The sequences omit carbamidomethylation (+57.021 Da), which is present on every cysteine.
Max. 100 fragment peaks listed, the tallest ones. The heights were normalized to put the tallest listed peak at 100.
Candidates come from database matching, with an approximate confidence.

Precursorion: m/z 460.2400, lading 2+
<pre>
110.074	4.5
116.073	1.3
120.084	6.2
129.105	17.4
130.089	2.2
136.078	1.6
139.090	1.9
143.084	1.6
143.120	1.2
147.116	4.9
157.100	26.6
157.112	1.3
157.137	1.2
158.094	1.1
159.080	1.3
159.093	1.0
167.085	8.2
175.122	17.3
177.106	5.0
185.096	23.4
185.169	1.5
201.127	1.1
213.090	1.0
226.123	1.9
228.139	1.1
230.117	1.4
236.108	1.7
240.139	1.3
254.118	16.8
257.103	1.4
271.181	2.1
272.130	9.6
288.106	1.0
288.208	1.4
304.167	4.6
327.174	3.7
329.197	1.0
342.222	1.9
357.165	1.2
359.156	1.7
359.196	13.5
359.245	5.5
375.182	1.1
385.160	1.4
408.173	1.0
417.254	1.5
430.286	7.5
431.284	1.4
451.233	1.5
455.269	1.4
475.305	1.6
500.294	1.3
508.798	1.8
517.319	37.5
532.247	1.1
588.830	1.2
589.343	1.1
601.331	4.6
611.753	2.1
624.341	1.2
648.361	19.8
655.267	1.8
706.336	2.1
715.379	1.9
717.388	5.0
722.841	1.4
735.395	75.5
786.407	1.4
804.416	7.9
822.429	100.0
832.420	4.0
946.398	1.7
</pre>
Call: PSSMSAALR [near certain, 99%]
Modifications: none; Formula: C37H66N12O13S; Calculated monoisotopic mass: 918.4593 Da; Precursor error: +6.7 ppm; From protein: Double C2-like domain-containing protein alpha (DOC2A, Q14183); Protein positions: 222-230; Observed mass: 918.465 Da; Order taken from the database: none
Marked peaks:
- y1, 175.122
- y2, 288.208
- y3, 359.245
- y4, 430.286
- y5, 517.319
- y6, 648.361
- y7, 735.395
- y8, 822.429
- b2, 185.096
- b3, 272.130
- y1-H2O, 157.112
- y1-NH3, 158.094
- y2-NH3, 271.181
- y3-NH3, 342.222
- y5-NH3, 500.294
- y7-H2O, 717.388
- y7-H2O++, 359.196
- y8-H2O, 804.416
- b2-H2O, 167.085
- b3-H2O, 254.118
- b4-H2O, 385.160
- a2, 157.100
- internal AA, 143.084
- internal SA, 159.080
- internal SAA, 230.117

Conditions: The specimen is from Homo sapiens. Precursor fragmentation: HCD.